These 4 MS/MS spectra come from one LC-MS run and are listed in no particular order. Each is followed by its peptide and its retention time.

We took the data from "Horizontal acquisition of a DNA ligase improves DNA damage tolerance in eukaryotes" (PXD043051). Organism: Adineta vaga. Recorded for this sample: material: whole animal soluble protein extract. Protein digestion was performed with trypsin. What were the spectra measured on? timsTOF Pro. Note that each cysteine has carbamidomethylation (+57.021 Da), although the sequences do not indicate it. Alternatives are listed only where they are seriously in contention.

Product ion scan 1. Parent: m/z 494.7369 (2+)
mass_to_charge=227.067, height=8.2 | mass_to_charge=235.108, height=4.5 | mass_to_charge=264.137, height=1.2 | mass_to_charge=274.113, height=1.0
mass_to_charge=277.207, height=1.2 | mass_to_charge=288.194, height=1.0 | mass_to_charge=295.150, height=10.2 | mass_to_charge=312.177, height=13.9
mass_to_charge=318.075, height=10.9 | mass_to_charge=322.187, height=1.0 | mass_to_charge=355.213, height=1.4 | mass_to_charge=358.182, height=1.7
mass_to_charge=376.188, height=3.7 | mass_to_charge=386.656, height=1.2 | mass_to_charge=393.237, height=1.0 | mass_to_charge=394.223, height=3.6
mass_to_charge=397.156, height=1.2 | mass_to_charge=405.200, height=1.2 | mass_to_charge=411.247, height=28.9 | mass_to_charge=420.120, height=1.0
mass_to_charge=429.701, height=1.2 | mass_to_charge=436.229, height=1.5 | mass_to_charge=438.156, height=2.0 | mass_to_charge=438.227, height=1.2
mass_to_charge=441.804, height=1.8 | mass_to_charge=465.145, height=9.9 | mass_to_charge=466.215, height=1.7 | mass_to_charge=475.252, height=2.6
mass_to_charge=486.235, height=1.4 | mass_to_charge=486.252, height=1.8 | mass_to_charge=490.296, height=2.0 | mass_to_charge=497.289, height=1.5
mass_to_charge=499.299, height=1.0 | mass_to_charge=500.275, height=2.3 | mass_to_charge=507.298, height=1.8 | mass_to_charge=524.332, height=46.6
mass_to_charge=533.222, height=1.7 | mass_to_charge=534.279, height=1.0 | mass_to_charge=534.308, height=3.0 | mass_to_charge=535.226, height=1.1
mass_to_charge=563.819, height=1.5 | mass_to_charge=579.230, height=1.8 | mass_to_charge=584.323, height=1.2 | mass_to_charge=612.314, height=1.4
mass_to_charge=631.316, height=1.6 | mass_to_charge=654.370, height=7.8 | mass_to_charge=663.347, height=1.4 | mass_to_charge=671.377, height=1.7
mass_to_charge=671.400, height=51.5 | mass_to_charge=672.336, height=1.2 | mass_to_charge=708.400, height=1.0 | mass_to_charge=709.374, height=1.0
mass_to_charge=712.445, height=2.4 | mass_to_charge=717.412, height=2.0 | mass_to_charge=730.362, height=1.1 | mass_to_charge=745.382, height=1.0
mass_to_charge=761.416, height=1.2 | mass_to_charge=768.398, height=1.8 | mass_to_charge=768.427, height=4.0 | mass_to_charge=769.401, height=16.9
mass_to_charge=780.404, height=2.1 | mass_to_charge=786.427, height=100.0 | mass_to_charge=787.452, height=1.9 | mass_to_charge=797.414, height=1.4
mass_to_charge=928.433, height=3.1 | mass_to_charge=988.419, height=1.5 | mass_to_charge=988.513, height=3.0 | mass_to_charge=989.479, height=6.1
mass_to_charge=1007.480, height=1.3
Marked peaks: y2+ at 312.177, y3+ at 411.247, y4+ at 524.332, y5+ at 671.400, y6+ at 786.427, b2+ at 318.075, b3+ at 465.145, y2-NH3+ at 295.150, y3-H2O+ at 393.237, y3-NH3+ at 394.223, y5-NH3+ at 654.370, y6-NH3+ at 769.401, internal DFL at 376.188, internal DFLV at 475.252, internal FLVH at 497.289
Possible sequences:
1. [+42.0106]-CDFLVHR | 0.99
RT (min): 44.0

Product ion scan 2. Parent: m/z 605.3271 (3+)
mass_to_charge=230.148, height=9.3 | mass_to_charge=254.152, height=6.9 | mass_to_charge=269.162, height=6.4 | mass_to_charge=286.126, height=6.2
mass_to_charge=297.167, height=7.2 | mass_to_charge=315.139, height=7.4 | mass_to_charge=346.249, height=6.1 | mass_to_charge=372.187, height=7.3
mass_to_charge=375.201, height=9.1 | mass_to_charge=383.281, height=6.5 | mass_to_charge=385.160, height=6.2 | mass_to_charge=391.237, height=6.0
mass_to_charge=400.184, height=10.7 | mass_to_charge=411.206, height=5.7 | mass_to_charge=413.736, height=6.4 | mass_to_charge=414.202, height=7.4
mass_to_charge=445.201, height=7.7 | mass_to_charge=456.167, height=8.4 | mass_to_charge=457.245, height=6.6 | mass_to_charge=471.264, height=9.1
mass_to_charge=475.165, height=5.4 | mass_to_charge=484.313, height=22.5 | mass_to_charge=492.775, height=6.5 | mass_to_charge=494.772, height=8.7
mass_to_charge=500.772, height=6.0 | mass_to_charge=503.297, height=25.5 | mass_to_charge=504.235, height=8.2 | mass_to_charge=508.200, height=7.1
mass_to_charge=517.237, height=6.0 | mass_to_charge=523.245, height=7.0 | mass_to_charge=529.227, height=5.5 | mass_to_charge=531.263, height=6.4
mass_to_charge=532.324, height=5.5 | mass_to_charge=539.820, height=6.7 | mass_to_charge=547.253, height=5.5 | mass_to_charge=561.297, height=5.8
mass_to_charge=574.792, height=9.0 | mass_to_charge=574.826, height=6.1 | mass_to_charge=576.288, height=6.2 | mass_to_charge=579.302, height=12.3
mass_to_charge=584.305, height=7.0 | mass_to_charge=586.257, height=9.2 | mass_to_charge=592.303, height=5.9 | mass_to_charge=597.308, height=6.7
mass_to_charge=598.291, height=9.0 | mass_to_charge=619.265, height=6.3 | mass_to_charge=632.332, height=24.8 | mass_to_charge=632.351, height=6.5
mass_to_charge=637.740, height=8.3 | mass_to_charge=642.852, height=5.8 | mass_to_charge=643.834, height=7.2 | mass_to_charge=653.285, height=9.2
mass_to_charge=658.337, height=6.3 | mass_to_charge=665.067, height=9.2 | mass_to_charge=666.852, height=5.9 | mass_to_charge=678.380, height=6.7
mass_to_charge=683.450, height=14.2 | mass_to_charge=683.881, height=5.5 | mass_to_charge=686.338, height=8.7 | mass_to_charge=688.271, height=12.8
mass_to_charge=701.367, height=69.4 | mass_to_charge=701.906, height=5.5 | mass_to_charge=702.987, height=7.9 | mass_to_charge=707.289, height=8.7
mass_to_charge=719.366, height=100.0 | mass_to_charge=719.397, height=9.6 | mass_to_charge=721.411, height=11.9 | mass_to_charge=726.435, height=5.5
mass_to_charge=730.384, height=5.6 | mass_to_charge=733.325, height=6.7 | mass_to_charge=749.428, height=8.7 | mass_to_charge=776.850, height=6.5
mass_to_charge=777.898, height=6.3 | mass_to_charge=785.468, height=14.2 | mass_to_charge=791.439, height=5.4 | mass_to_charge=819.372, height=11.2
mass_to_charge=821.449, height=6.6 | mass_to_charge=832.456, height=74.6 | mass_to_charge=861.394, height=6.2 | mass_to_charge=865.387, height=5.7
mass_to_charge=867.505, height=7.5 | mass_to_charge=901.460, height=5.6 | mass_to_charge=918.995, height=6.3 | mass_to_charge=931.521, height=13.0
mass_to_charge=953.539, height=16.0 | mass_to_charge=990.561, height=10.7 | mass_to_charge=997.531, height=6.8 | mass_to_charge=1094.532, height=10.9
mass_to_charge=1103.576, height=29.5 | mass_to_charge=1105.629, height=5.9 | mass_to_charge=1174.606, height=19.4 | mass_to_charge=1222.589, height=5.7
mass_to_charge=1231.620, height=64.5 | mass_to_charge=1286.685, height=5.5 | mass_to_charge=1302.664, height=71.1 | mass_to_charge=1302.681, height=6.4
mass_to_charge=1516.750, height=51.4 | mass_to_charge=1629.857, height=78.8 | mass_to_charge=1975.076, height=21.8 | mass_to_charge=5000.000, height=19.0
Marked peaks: y4+ at 503.297, y6+ at 719.366, y7+ at 832.456, y8+ at 931.521, y9++ at 494.772, y10+ at 1103.576, y11+ at 1174.606, y12+ at 1231.620, y13+ at 1302.664, y14++ at 701.367, y11-NH3++ at 579.302
Possible sequences:
1. AVLEVAGADGVITDAERK | 0.99
RT (min): 65.6

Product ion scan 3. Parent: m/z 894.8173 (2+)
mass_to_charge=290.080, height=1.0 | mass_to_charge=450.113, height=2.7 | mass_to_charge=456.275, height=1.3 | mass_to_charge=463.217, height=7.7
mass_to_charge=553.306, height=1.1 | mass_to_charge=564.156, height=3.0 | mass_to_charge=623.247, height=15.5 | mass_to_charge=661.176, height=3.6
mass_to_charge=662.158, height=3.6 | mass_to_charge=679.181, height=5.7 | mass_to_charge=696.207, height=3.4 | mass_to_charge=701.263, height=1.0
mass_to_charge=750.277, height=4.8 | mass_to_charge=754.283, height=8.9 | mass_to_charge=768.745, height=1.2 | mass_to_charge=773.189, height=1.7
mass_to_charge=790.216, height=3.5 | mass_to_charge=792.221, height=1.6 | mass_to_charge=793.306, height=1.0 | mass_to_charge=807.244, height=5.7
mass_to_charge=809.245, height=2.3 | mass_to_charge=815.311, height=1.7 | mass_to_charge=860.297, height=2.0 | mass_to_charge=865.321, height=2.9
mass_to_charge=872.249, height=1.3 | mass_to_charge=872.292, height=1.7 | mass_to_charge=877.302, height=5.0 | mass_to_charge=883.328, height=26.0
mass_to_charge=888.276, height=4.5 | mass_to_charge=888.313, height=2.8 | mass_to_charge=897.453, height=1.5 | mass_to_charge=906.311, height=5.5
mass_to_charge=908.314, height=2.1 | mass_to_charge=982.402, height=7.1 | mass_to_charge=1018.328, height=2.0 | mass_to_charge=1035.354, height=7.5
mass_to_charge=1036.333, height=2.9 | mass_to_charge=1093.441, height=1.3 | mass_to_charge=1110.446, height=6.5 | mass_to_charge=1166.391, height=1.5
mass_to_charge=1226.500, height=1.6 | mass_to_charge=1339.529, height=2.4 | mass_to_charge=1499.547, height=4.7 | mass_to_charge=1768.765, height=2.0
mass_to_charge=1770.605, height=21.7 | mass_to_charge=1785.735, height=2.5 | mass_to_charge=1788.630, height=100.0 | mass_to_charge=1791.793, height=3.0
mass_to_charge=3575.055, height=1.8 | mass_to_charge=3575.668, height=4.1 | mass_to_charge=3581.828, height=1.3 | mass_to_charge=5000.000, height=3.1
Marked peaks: y5+ at 463.217, y6+ at 623.247, y7+ at 754.283, y8+ at 883.328, y9+ at 982.402, y10+ at 1110.446, y12+ at 1339.529, y13+ at 1499.547, y13++ at 750.277, b2+ at 290.080, b3+ at 450.113, b4+ at 564.156, b5+ at 679.181, b6+ at 807.244, b7+ at 906.311, b8+ at 1035.354, b9+ at 1166.391, y8-H2O+ at 865.321, y10-NH3+ at 1093.441, b5-H2O+ at 661.176, b5-NH3+ at 662.158, b6-NH3+ at 790.216, b7-H2O+ at 888.313, b8-NH3+ at 1018.328, p+ at 1788.630
Possible sequences:
1. CECNDQVEMCGSDGK | 0.99
RT (min): 18.5

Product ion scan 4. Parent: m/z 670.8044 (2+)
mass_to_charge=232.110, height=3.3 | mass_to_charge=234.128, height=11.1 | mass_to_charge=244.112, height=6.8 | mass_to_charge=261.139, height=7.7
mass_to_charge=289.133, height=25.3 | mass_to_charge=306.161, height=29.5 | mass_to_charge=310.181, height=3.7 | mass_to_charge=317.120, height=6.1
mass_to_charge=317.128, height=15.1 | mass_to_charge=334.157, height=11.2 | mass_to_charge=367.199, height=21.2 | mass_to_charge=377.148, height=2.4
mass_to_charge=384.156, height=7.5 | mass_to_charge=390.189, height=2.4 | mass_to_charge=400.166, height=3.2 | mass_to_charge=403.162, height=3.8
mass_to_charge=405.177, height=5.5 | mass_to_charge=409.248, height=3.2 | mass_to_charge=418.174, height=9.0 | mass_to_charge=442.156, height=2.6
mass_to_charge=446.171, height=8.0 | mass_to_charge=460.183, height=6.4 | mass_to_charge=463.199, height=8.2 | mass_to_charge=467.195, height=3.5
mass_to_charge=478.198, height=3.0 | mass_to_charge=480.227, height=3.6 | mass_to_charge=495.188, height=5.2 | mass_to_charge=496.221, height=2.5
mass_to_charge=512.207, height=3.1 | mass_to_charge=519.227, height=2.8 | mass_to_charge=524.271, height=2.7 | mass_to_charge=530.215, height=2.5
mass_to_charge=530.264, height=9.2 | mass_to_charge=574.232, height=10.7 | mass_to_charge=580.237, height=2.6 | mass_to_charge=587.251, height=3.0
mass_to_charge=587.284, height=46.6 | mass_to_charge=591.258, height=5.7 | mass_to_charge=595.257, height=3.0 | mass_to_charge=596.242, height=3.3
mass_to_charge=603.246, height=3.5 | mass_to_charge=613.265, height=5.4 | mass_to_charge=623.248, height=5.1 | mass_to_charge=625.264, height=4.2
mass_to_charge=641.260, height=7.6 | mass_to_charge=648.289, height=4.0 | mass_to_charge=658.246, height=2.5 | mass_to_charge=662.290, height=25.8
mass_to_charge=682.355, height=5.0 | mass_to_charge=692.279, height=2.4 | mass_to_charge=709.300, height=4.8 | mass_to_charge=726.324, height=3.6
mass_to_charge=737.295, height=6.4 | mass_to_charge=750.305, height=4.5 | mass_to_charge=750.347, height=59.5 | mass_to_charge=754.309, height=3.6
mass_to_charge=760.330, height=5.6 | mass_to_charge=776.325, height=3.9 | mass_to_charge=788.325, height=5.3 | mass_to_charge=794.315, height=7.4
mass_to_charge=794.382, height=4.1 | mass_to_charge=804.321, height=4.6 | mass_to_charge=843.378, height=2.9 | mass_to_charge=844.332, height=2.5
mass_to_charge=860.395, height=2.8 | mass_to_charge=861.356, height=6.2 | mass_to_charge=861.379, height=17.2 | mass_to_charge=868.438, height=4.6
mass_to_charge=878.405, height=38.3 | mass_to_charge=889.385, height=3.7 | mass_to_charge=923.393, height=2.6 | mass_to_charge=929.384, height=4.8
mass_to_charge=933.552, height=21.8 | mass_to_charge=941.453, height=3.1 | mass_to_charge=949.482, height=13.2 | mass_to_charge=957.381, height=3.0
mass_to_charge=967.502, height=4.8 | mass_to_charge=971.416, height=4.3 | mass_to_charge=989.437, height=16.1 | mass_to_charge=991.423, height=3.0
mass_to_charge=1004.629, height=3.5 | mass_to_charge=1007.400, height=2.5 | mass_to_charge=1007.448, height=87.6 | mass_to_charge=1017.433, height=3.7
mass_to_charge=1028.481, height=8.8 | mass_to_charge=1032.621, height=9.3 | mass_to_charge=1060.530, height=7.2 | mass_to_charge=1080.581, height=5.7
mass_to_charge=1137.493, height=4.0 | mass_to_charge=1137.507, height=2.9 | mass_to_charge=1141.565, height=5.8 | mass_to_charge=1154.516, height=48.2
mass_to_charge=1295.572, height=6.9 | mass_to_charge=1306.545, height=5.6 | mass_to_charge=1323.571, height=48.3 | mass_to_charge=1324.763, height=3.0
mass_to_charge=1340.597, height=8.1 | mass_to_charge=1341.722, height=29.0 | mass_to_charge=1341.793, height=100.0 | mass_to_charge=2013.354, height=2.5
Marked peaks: y3+ at 367.199, y4+ at 530.264, y5+ at 587.284, y6+ at 750.347, y7+ at 878.405, y8+ at 1007.448, y9+ at 1154.516, b2+ at 334.157, b3+ at 463.199, b4+ at 591.258, y7-NH3+ at 861.379, y8-H2O+ at 989.437, y9-NH3+ at 1137.493, b4-NH3+ at 574.232, b5-NH3+ at 737.295, b6-NH3+ at 794.315, b7-NH3+ at 957.381, a2+ at 306.161, p-NH3++ at 662.290, p+ at 1340.597, internal YGY at 384.156, internal FEQ at 405.177, internal EQYG at 478.198
Possible sequences:
1. WFEQYGYYGK | 0.99
RT (min): 52.1